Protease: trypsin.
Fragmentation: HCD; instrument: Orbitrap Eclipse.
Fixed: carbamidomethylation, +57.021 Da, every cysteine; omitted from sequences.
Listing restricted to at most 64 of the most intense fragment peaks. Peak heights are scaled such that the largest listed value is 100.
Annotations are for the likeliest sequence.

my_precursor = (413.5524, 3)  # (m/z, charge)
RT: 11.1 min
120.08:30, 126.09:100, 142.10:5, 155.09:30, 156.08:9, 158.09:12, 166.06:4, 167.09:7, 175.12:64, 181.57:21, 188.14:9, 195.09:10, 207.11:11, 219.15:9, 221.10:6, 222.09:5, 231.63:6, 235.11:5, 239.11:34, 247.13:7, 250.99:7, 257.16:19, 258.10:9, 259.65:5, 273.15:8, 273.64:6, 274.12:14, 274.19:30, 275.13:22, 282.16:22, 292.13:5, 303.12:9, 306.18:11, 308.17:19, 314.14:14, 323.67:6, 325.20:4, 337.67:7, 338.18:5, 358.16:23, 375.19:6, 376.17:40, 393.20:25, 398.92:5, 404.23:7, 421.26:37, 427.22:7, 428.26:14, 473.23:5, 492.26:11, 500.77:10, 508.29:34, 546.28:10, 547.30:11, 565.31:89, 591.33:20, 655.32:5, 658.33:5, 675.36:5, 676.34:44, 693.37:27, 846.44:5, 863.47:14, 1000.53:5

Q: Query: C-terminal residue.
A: Arginine, i.e. R.

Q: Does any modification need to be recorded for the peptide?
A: Yes. Modification entry: acetylation on K4.

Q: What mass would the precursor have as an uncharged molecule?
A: Subtract 1.00728 from the m/z and multiply the result by 3: 1237.635 Da.

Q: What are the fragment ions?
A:
120.08	immonium F
126.09	immonium K(ac)-NH3
158.09	y1-NH3
175.12	y1
207.11	int. SF-CO
221.10	b2-H2O
235.11	int. SF
239.11	b2
247.13	int. HH-CO
257.16	y2-NH3
273.64	b4++
274.12	int. GSF-H2O
274.19	y2
275.13	int. HH
292.13	int. GSF
308.17	int. HK(ac)
337.67	b5++
338.18	y6-H2O++
358.16	b3-H2O
376.17	b3
404.23	y3-NH3
421.26	y3
492.26	y8-NH3++
500.77	y8++
508.29	y4
546.28	b4
547.30	y5-H2O
565.31	y5
675.36	y6-H2O
676.34	y6-NH3
693.37	y6
846.44	y7-NH3
863.47	y7
1000.53	y8

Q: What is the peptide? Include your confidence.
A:
#1 THHK(ac)QGSFVR (0.99)